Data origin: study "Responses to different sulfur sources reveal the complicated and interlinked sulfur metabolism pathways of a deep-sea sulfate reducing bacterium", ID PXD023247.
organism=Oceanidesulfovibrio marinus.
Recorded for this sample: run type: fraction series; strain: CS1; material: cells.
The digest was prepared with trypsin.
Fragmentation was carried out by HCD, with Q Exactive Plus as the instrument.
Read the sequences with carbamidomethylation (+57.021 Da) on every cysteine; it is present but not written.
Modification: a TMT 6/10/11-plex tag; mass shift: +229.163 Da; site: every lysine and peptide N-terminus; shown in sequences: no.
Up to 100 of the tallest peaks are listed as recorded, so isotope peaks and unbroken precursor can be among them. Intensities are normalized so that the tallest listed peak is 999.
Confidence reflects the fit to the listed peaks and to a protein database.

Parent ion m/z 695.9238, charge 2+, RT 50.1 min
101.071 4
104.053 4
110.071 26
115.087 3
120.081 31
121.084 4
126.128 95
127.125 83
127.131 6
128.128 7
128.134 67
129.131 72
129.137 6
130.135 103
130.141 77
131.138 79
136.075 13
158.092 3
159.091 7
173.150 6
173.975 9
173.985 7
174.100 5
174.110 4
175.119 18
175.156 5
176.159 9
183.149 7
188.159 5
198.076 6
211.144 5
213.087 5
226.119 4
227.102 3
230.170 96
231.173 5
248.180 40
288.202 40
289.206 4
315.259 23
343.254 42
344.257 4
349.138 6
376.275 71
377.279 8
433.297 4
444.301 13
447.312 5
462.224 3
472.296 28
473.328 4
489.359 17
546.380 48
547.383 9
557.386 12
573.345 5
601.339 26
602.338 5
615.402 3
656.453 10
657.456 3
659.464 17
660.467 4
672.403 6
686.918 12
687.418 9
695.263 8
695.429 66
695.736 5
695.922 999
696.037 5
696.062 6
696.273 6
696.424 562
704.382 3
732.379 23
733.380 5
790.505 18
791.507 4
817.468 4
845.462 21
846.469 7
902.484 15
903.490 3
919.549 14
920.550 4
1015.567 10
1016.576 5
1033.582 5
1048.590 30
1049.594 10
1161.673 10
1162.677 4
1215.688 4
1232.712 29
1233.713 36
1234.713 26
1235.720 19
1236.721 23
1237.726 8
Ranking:
  IEEMLGLK: 0.99
Modified residues: only the fixed ones | Chemical formula: C57[13C]8H113N11[15N]2O17S | Monoisotopic mass: 1389.8307 Da | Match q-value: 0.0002 | Residues the ladder does not order: none
Interpreted peaks: immonium M (104.05), tag reporter (126.13), tag reporter (127.13), tag reporter (127.13), tag reporter (128.13), tag reporter (128.13), tag reporter (129.13), tag reporter (129.14), tag reporter (130.14), tag reporter (130.14), tag reporter (131.14), intact tag (230.17), intact tag M+1 (231.17), a1 (315.26), b1 (343.25), b1 M+1 (344.26), y1 (376.28), y1 M+1 (377.28), a2 (444.30), b2 (472.30), y2 (489.36), y3 (546.38), y3 M+1 (547.38), a3 (573.35), b3 (601.34), b3 M+1 (602.34), y4 (659.46), y4 M+1 (660.47), precursor-H2O(2+) (686.92), precursor-H2O(2+) M+1 (687.42), precursor(2+) (695.92), a4 (704.38), b4 (732.38), b4 M+1 (733.38), y5 (790.51), y5 M+1 (791.51), a5 (817.47), b5 (845.46), b5 M+1 (846.47), b6 (902.48), b6 M+1 (903.49), y6 (919.55), y6 M+1 (920.55), b7 (1015.57), b7 M+1 (1016.58), y7 (1048.59), y7 M+1 (1049.59)